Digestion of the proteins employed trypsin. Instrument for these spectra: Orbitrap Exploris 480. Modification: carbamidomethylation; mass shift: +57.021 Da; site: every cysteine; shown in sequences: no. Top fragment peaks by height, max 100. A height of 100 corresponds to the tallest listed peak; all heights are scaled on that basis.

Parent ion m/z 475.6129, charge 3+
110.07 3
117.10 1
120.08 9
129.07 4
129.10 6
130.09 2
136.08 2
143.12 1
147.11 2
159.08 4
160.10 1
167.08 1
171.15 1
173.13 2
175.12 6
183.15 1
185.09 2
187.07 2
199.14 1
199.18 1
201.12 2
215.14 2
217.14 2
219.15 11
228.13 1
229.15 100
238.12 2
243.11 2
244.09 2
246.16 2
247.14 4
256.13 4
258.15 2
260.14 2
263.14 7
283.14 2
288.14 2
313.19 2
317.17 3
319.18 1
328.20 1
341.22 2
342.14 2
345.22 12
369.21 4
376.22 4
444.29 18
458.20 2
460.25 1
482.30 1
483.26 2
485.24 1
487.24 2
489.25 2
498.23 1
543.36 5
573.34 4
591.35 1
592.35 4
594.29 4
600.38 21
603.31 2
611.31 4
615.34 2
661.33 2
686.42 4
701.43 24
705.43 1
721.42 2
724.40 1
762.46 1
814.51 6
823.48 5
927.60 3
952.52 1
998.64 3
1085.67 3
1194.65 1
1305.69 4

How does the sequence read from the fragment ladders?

The uncharged mass of the precursor at m/z 475.6129 (3+) is 1423.817 Da.

Reading from the C-terminal end, the y series starts at water plus a proton (19.018):
y1 175.12: +156.10 = R
y2 246.16: +71.04 = A
y3 345.22: +99.06 = V
y4 444.29: +99.07 = V
y5 543.36: +99.07 = V
y6 600.38: +57.02 = G
y7 701.43: +101.05 = T
y8 814.51: +113.08 = L/I
y9 927.60: +113.09 = L/I
y10 998.64: +71.04 = A
y11 1085.67: +87.03 = S
MH+ minus the last y ion: 339.15 = unidentified residues

b series | from N-terminus | start H+ (1.007):
b 129.07: +128.06 = tentatively Q, or A + G, order unknown
b 243.11: +114.04 = N
b 498.23: +255.12 = unidentified residues
b 611.31: +113.08 = L/I
b 724.40: +113.09 = L/I

Between the cleavages of b 243.11 and y 1085.67, by the precursor mass: 97.05 = P

From these steps alone: [gap 128.06]NPSALLTGVVVAR. Mass does not tell L from I, so L stands for either.

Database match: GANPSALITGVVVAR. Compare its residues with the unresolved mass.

128.06 = GA (calculated 128.059)
Whole peptide: calculated 1423.815 Da, measured 1423.817.

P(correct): 99%
What each peak is: 129.07 b2; 175.12 y1; 238.12 internal PSA-H2O; 243.11 b3; 246.16 y2; 256.13 internal PSA; 258.15 internal TGV; 328.20 y3-NH3; 345.22 y3; 369.21 internal PSAL; 444.29 y4; 482.30 internal PSALI; 498.23 b6; 543.36 y5; 594.29 b7-NH3; 600.38 y6; 611.31 b7; 701.43 y7; 724.40 b8; 814.51 y8; 927.60 y9; 998.64 y10; 1085.67 y11